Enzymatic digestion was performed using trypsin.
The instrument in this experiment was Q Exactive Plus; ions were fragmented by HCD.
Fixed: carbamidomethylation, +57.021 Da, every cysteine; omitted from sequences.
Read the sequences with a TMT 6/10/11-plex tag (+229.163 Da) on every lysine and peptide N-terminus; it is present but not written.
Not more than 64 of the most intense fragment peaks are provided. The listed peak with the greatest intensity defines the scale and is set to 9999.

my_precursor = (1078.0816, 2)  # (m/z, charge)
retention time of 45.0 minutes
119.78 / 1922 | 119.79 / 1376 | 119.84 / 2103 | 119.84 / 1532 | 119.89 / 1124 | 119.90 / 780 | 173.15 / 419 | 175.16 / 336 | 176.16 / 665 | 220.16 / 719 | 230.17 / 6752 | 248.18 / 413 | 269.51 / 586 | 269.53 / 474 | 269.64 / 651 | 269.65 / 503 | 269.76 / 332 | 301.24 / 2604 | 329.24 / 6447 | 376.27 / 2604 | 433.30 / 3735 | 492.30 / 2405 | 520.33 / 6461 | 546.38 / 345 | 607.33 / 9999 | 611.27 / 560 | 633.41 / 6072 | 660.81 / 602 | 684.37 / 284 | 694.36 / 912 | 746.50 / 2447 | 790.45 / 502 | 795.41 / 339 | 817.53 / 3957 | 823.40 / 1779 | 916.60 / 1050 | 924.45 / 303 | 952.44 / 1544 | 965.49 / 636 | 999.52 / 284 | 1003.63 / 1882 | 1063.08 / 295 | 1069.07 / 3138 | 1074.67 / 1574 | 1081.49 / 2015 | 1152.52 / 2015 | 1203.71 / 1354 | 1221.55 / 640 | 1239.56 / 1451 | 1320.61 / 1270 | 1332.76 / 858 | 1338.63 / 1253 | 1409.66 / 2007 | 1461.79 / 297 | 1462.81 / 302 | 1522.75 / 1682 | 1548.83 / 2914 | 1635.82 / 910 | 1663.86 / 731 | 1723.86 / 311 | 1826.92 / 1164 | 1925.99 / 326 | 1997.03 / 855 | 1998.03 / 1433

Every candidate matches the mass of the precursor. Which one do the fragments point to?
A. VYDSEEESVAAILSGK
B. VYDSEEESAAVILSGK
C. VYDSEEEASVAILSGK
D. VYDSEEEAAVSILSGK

Pick C, VYDSEEEASVAILSGK. A count of matched b and y ions gives 24 for A, 24 for B, 28 for C and 24 for D.

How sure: 0.99
Annotated peaks:
m/z 230.17: tag ion
m/z 301.24: a1
m/z 329.24: b1
m/z 376.27: y1
m/z 433.30: y2
m/z 492.30: b2
m/z 520.33: y3
m/z 607.33: b3
m/z 633.41: y4
m/z 694.36: b4
m/z 746.50: y5
m/z 795.41: a5
m/z 817.53: y6
m/z 823.40: b5
m/z 916.60: y7
m/z 924.45: a6
m/z 952.44: b6
m/z 1003.63: y8
m/z 1069.07: precursor-H2O 2+
m/z 1074.67: y9
m/z 1081.49: b7
m/z 1152.52: b8
m/z 1203.71: y10
m/z 1221.55: b9-H2O
m/z 1239.56: b9
m/z 1320.61: b10-H2O
m/z 1332.76: y11
m/z 1338.63: b10
m/z 1409.66: b11
m/z 1461.79: y12
m/z 1462.81: y12 isotope
m/z 1522.75: b12
m/z 1548.83: y13
m/z 1635.82: b13
m/z 1663.86: y14
m/z 1826.92: y15